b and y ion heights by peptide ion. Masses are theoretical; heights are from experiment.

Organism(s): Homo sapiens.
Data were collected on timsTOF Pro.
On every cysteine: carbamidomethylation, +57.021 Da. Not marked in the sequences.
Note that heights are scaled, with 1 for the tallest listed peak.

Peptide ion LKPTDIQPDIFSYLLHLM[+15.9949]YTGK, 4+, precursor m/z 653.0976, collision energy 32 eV
242.186/0.587 "b2"
278.160/0.742 "b5^2+"
305.182/0.804 "y3"
433.215/0.526 "y7^2+"
468.245/0.804 "y4"
555.314/0.917 "b5"
615.281/0.629 "y5"
627.831/0.567 "y10^2+"
668.398/0.516 "b6"
671.347/1.000 "y11^2+"
728.365/0.608 "y6"
744.881/0.814 "y12^2+"
796.456/0.392 "b7"
801.423/0.691 "y13^2+"
865.424/0.433 "y7"
907.463/0.701 "y15^2+"
978.508/0.289 "y8"
1008.536/0.217 "b9"
1091.592/0.464 "y9"
1121.620/0.134 "b10"
1254.655/0.855 "y10"
1341.687/0.103 "y11"

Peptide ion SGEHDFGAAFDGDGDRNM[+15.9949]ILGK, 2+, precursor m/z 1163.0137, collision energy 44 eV
526.189/0.673 "b5"
691.381/0.423 "y6"
730.279/0.885 "b7"
847.482/0.519 "y7"
1019.530/1.000 "y9"
1134.449/0.481 "b11"
1191.579/0.519 "y11"
1306.497/0.385 "b13"

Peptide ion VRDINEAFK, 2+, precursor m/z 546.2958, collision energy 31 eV
256.177/0.048 "b2"
294.181/0.229 "y2"
365.218/0.077 "y3"
371.204/0.172 "b3"
484.288/0.080 "b4"
494.261/0.147 "y4"
598.331/0.439 "b5"
608.304/0.090 "y5"
721.388/0.068 "y6"
727.373/1.000 "b6"
798.410/0.382 "b7"
836.415/0.056 "y7"
945.479/0.304 "b8"

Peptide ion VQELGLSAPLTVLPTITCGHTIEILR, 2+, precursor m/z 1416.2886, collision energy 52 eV
288.203/1.000 "y2"
401.287/0.708 "y3"
470.261/0.556 "b4"
527.282/0.722 "b5"
530.330/0.667 "y4"
640.366/0.639 "b6"
727.398/0.819 "b7"
744.461/0.431 "y6"
798.436/0.472 "b8"
895.488/0.278 "b9"
1098.572/0.306 "y9"
1199.620/0.597 "y10"
1208.688/0.333 "b12"
1321.773/0.153 "b13"
1418.825/0.347 "b14"
1510.805/0.319 "y13"
1632.957/0.792 "b16"

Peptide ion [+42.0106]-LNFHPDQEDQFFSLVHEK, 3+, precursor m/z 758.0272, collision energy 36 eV
270.145/0.116 "b2"
276.155/0.113 "y2"
413.214/0.636 "y3"
417.213/0.287 "b3"
430.237/0.222 "y7^2+"
447.709/0.298 "b7^2+"
503.771/0.189 "y8^2+"
512.230/0.211 "b8^2+"
512.283/0.298 "y4"
554.272/0.364 "b4"
567.801/0.175 "y9^2+"
569.744/0.633 "b9^2+"
625.314/0.036 "y10^2+"
625.367/0.375 "y5"
633.773/0.349 "b10^2+"
651.325/0.146 "b5"
689.836/0.131 "y11^2+"
707.307/0.436 "b11^2+"
712.399/1.000 "y6"
766.352/0.302 "b6"
824.357/0.193 "b13^2+"
859.467/0.716 "y7"
859.905/0.436 "y14^2+"
894.410/0.284 "b7"
928.434/0.240 "y15^2+"
930.434/0.087 "b15^2+"
1001.968/0.233 "y16^2+"
1006.536/0.563 "y8"
1023.453/0.120 "b8"
1058.990/0.255 "y17^2+"
1063.484/0.040 "b17^2+"
1134.594/0.240 "y9"
1138.480/0.273 "b9"
1249.621/0.196 "y10"
1266.539/0.207 "b10"
1413.607/0.211 "b11"

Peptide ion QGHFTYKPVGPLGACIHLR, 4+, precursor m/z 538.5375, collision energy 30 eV
425.262/0.493 "y3"
470.215/0.545 "b4"
518.790/1.000 "y9^2+"
538.346/0.727 "y4"
645.361/0.662 "y12^2+"
698.377/0.974 "y5"
734.326/0.130 "b6"
769.414/0.571 "y6"
826.435/0.636 "y7"
939.519/0.779 "y8"

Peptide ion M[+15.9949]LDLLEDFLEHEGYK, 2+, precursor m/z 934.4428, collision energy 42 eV
261.127/0.464 "b2"
376.154/0.557 "b3"
489.238/0.619 "b4"
496.240/1.000 "y4"
602.322/0.773 "b5"
633.299/0.361 "y5"
762.342/0.247 "y6"
846.391/0.443 "b7"
875.426/0.227 "y7"
993.460/0.278 "b8"
1022.494/0.536 "y8"
1137.521/0.639 "y9"
1266.564/0.392 "y10"
1379.648/0.103 "y11"